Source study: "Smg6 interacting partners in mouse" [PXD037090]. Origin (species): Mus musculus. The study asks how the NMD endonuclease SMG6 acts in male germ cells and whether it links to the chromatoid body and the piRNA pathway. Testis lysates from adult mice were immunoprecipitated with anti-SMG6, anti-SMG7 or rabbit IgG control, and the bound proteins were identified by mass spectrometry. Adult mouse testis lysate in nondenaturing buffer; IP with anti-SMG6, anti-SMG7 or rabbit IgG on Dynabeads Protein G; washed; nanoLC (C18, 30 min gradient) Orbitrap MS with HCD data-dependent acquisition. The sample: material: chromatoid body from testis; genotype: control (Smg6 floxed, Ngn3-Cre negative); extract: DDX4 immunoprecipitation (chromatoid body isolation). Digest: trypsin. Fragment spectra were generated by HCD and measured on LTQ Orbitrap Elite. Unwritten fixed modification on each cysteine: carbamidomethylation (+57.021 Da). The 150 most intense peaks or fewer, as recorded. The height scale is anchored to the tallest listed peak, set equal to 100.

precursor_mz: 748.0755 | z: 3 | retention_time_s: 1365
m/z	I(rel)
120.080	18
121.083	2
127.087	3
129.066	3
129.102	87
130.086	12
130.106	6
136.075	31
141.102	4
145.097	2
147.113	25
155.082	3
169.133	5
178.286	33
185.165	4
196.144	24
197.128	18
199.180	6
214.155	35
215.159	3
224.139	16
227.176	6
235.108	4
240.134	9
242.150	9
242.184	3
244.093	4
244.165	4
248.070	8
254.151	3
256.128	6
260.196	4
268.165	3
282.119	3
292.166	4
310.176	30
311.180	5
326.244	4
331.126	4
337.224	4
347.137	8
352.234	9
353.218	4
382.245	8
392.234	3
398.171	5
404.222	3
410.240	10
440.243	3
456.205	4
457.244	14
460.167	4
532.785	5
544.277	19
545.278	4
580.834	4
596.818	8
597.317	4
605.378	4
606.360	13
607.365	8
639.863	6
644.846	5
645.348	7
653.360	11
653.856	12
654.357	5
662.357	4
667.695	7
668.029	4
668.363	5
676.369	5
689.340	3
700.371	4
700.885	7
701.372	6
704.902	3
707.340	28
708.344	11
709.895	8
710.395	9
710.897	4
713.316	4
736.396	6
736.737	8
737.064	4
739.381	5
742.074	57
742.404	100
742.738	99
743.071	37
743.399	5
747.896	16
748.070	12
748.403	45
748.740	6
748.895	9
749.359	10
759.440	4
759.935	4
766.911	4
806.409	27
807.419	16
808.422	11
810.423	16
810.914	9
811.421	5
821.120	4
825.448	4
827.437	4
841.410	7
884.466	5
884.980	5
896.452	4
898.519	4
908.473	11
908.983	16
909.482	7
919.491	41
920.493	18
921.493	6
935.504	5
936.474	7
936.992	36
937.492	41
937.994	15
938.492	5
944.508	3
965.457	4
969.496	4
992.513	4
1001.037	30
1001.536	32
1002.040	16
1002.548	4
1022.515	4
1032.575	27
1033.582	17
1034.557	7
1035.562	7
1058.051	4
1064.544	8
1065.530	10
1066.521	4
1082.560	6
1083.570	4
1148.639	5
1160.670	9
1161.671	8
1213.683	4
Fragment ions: 147.113: y(1) +K; 310.176: y(2) +Y; 457.244: y(3) +F; 544.277: y(4) +S; 707.340: y(5) +Y; 806.409: y(6) +V; 919.491: y(7) +L; 1032.575: y(8) +L; 1160.670: y(9) +K; 580.834: y(9)^2+; 766.911: y(12)^2+ +DQE; 810.423: y(13)^2+ +S; 908.473: y(15)^2+ +PV; 936.992: y(16)^2+ +G; 1001.037: y(17)^2+ +K; 667.695: y(17)^3+; 242.150: b(2) +QL; 825.448: b(8); 129.102: y(1)-H2O; 130.086: y(1)-NH3; 292.166: y(2)-H2O; 700.885: y(11)-NH3^2+; 224.139: b(2)-H2O; 352.234: b(3)-H2O; 353.218: b(3)-NH3; 410.240: b(4)-NH3; 254.151: b(5)-NH3^2+; 605.378: b(6)-H2O; 606.360: b(6)-NH3; 404.222: b(8)-H2O^2+; 935.504: b(9)-H2O; 936.474: b(9)-NH3; 1064.544: b(10)-H2O; 1065.530: b(10)-NH3; 596.818: b(11)-H2O^2+; 653.360: b(12)-H2O^2+; 653.856: b(12)-NH3^2+; 710.395: b(13)-NH3^2+; 759.440: b(14)-H2O^2+; 759.935: b(14)-NH3^2+; 884.980: b(16)-NH3^2+; 214.155: a(2); 742.074: precursor-H2O^3+; 742.404: precursor-NH3^3+; 748.070: precursor^3+; 127.087: int(GP-CO); 155.082: int(GP); 169.133: int(PV-CO); 197.128: int(PV); 199.180: int(LL-CO); 227.176: int(LL); 235.108: int(SF); 242.184: int(LK); 244.093: int(DQ); 326.244: int(LLV); 331.126: int(SDQ); 382.245: int(KGPV); 398.171: int(YSF); 460.167: int(SDQE); 120.080: imm(F); 136.075: imm(Y); 121.083: imm(F) 13C; 130.106: y(1)-H2O 13C; 215.159: a(2) 13C; 311.180: y(2) 13C; 545.278: y(4) 13C; 597.317: b(11)-H2O^2+ 13C; 607.365: b(6)-NH3 13C; 654.357: b(12)-NH3^2+ 13C; 668.029: y(17)^3+ 13C; 668.363: y(17)^3+ 13C2; 708.344: y(5) 13C; 710.897: b(13)-NH3^2+ 13C; 742.738: precursor-NH3^3+ 13C; 743.071: precursor-NH3^3+ 13C2; 743.399: precursor-NH3^3+ 13C3; 807.419: y(6) 13C; 808.422: y(6) 13C2; 908.983: y(15)^2+ 13C; 909.482: y(15)^2+ 13C2; 920.493: y(7) 13C; 921.493: y(7) 13C2; 937.492: y(16)^2+ 13C; 937.994: y(16)^2+ 13C2; 938.492: y(16)^2+ 13C3; 1001.536: y(17)^2+ 13C; 1002.040: y(17)^2+ 13C2; 1002.548: y(17)^2+ 13C3; 1033.582: y(8) 13C; 1161.671: y(9) 13C
Peptide: QLKGPVSDQEKLLVYSFYK, probability 0.99
Modified residues: none
Monoisotopic mass: 2241.2045 Da
Error: +0.1 ppm
Explained intensity: 77%
Cleavages seen: 15 of 18
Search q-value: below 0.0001
Organism: Mus musculus
Stretches of unproven order: Q1-L2, P5-V6, Q9-E10